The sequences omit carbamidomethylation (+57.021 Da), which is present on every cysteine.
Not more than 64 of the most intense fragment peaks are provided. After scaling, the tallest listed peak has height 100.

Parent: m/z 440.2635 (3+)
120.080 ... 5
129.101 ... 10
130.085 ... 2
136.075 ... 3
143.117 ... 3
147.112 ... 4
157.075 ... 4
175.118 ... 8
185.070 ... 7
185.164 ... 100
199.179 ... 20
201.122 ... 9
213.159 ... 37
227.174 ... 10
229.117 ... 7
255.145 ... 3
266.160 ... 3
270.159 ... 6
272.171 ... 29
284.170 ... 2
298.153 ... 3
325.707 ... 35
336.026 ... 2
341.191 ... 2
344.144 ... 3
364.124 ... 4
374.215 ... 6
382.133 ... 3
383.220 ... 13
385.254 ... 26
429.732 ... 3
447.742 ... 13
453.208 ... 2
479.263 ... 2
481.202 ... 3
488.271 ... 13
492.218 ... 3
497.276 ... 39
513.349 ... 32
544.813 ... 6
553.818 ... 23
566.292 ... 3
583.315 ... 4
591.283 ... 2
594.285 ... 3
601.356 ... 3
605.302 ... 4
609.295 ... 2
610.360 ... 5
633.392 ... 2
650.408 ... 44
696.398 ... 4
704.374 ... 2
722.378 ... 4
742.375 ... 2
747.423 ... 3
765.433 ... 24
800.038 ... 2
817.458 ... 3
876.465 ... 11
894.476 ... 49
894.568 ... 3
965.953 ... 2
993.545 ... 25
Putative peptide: VLIVEN[Deamidated]HKLPR - secure
Modifications: deamidation on N6; Molecular formula: C60H103N17O16; Precursor error: -6.2 ppm; Intensity explained: 84%; Cleavages seen: 10 of 10; Protein: Peptidase subfamily M16B-like protein (Fjoh_1543, A5FJP3); Location: 49-59; Taxon: Flavobacterium johnsoniae; Measured neutral mass: 1317.769 Da
Matched peaks:
175.118 → y1
185.164 → a2
199.179 → LI-28 internal
201.122 → VE-28 internal
213.159 → b2
227.174 → LI internal
229.117 → VE internal
255.145 → y2-17
266.160 → HK internal
272.171 → y2
325.707 → y5(2+)
344.144 → VEN[Deamidated] internal
364.124 → EN[Deamidated]H-18 internal
382.133 → EN[Deamidated]H internal
383.220 → y6(2+)
385.254 → y3
447.742 → y7(2+)
481.202 → VEN[Deamidated]H internal
488.271 → y8-18(2+)
497.276 → y8(2+)
513.349 → y4
544.813 → y9-18(2+)
553.818 → y9(2+)
601.356 → y10-18(2+)
610.360 → y10(2+)
650.408 → y5
765.433 → y6
876.465 → y7-18
894.476 → y7
993.545 → y8

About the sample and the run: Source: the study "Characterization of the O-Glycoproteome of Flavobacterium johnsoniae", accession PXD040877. The biological source of the sample is Flavobacterium johnsoniae UW101. Recorded for this sample: strain: UW101; material: soluble fraction; extract: SDS-PAGE gel bands, trypsin digest. Digest: trypsin. Tandem mass spectra were obtained on Orbitrap Fusion Lumos.